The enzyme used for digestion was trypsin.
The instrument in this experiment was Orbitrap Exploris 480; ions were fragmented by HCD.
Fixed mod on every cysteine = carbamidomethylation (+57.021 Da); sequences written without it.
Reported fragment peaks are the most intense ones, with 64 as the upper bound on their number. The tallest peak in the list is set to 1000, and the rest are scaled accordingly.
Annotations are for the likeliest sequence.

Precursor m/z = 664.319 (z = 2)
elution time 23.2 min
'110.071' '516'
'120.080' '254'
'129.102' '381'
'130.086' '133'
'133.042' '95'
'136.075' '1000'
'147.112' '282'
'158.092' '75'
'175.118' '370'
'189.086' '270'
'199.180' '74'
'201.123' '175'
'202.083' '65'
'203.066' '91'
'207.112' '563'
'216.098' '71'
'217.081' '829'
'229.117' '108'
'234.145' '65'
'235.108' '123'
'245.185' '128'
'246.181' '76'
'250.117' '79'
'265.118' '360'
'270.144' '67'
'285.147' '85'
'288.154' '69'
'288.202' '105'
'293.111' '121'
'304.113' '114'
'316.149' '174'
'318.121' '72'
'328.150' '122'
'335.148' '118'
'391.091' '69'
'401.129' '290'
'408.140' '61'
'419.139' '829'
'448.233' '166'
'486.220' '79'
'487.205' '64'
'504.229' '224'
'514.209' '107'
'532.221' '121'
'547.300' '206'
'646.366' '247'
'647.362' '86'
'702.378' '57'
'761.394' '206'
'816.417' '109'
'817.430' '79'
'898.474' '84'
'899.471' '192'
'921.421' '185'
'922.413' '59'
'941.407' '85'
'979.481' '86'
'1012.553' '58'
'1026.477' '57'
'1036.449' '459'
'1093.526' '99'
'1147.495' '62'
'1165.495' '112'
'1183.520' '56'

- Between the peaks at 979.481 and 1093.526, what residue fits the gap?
  Measured gap 114.045 versus residue mass 114.043: a match to asparagine (N).

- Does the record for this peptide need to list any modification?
  Negative.

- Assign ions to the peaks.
  imm. Y = 136.075; a2 = 207.112; y1-H2O = 129.102; y1 = 147.112; imm. F = 120.080; y1-NH3 = 130.086; b2 = 235.108; y7 = 816.417; y9 = 1093.526; y8 = 979.481; y2 = 246.181; y6 = 702.378

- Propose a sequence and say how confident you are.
  SFNYNENNVVK
Conf.: 0.99